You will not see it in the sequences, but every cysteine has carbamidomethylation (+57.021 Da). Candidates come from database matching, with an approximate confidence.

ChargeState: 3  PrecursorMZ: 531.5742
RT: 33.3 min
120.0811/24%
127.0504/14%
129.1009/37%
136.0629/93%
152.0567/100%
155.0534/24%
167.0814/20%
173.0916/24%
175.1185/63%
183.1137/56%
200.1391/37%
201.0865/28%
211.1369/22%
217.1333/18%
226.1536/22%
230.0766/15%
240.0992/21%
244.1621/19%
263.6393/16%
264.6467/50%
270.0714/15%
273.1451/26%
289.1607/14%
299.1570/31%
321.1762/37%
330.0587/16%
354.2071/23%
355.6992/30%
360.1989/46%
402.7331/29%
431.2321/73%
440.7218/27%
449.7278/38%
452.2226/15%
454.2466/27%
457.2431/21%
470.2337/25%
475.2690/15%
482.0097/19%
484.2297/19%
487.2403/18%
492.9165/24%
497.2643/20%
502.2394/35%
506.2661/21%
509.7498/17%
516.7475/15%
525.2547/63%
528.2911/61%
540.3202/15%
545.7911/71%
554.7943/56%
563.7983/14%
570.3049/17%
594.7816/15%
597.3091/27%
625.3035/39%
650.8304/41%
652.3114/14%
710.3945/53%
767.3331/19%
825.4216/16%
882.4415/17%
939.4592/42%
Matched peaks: 175.1185 (y1) | 200.1391 (a2) | 230.0766 (internal-GGD) | 264.6467 (y5^2) | 289.1607 (y2) | 299.1570 (y6-98^2) | 355.6992 (y7-98^2) | 360.1989 (y3) | 431.2321 (y4) | 470.2337 (y10-98^2) | 528.2911 (y5) | 597.3091 (y6-98) | 652.3114 (b7-18) | 710.3945 (y7-98) | 767.3331 (b8-18) | 825.4216 (y8-98) | 882.4415 (y9-98) | 939.4592 (y10-98)
Hits:
1. QVAEQGGDLS[+79.9663]PAANR, high, 99%
Calculated monoisotopic mass: 1591.6992 Da
Bonds covered: 5 of 14
Protein's organism: Homo sapiens
Precursor neutral mass: 1591.701 Da

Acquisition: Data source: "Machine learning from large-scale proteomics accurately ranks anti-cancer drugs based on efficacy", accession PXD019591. Sample from Homo sapiens. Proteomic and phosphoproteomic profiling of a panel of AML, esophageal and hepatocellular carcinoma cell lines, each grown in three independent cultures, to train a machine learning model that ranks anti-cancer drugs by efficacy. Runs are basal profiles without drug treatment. Experimental condition: material: cancer cell line. Cleaved with trypsin. Spectrometer: Q Exactive Plus.